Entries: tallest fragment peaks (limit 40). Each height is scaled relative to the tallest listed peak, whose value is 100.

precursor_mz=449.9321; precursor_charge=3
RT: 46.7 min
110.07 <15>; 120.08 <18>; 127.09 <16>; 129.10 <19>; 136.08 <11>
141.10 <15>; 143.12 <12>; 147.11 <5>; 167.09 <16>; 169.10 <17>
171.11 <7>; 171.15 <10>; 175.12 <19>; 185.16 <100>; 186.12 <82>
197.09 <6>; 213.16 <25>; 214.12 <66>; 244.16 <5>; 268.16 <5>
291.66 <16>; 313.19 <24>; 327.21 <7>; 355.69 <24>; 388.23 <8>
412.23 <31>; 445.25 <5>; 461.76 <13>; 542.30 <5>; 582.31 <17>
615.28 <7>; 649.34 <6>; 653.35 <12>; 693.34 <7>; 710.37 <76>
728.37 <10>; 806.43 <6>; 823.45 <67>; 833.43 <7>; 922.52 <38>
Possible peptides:
1) LVNVVLGAH[Carbamidomethyl]NVR	70%
Precursor neutral mass: 1346.774 Da
Peaks accounted for:
110.07 <15> = imm. H; 120.08 <18> = ?; 127.09 <16> = ?; 129.10 <19> = ?; 136.08 <11> = ?
141.10 <15> = ?; 143.12 <12> = int(LG-CO); 147.11 <5> = ?; 167.09 <16> = ?; 169.10 <17> = ?
171.11 <7> = int(LG); 171.15 <10> = ?; 175.12 <19> = y1; 185.16 <100> = a2; 186.12 <82> = int(VN-CO)
197.09 <6> = ?; 213.16 <25> = b2; 214.12 <66> = int(VN); 244.16 <5> = ?; 268.16 <5> = ?
291.66 <16> = y4²⁺; 313.19 <24> = int(VNV); 327.21 <7> = ?; 355.69 <24> = y6²⁺; 388.23 <8> = y3
412.23 <31> = y7²⁺; 445.25 <5> = ?; 461.76 <13> = y8²⁺; 542.30 <5> = ?; 582.31 <17> = y4
615.28 <7> = ?; 649.34 <6> = ?; 653.35 <12> = y5; 693.34 <7> = y6-NH3; 710.37 <76> = y6
728.37 <10> = ?; 806.43 <6> = y7-NH3; 823.45 <67> = y7; 833.43 <7> = ?; 922.52 <38> = y8

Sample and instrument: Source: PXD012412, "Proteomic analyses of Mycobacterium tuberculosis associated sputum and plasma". The study's record names Mycobacterium tuberculosis and Homo sapiens. The sample: extract: FASP tryptic digest. The peptides result from digestion with trypsin. For these measurements the instrument was Q Exactive and fragmentation was done by HCD.